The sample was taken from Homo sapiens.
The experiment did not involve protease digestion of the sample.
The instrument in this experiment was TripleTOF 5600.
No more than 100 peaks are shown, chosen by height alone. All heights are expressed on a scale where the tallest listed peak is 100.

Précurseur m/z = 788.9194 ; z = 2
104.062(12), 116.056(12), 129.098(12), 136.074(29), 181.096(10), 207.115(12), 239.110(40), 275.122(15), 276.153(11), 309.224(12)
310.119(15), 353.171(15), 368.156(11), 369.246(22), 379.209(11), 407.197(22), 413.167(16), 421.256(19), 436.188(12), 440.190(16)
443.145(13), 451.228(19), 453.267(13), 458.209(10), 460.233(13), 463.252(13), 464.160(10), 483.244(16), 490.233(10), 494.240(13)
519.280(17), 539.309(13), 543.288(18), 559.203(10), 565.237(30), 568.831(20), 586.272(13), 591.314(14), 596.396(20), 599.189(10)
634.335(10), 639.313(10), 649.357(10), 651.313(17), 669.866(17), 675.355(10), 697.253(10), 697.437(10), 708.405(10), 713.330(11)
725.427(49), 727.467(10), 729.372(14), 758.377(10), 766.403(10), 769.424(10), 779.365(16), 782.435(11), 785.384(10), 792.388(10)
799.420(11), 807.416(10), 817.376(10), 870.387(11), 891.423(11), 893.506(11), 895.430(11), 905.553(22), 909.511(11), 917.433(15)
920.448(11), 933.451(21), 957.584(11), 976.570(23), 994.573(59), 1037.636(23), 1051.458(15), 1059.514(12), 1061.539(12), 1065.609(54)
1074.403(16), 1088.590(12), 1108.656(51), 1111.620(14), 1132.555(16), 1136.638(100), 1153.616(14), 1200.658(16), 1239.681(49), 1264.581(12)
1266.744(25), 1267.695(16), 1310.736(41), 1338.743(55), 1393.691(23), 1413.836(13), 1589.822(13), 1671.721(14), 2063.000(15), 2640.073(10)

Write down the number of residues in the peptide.
A total of 15 residues.

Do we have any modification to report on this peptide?
No, nothing to report.

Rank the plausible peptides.
1. LRVINEPTAAAMAYG [99%]

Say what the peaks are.
imm. Y: 136.074
y2: 239.110
b8-H2O^2: 453.267
b11^2: 568.831
b5: 596.396
b12^2: 634.335
b13^2: 669.866
a6: 697.437
b6-NH3: 708.405
b6: 725.427
b8-H2O: 905.553
b9-H2O: 976.570
b9: 994.573
b10: 1065.609
a11: 1108.656
b11: 1136.638
a12: 1239.681
b12: 1267.695
a13: 1310.736
b13: 1338.743

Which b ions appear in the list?
b5, b6, b9, b10, b11, b12 and b13.

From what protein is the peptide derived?
Heat shock 70 kDa protein 13 (HSPA13, P48723), residues 198 to 212.

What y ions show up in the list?
y2.

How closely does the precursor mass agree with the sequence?
Using the theoretical m/z of 788.9112, one obtains an error of +10.4 ppm.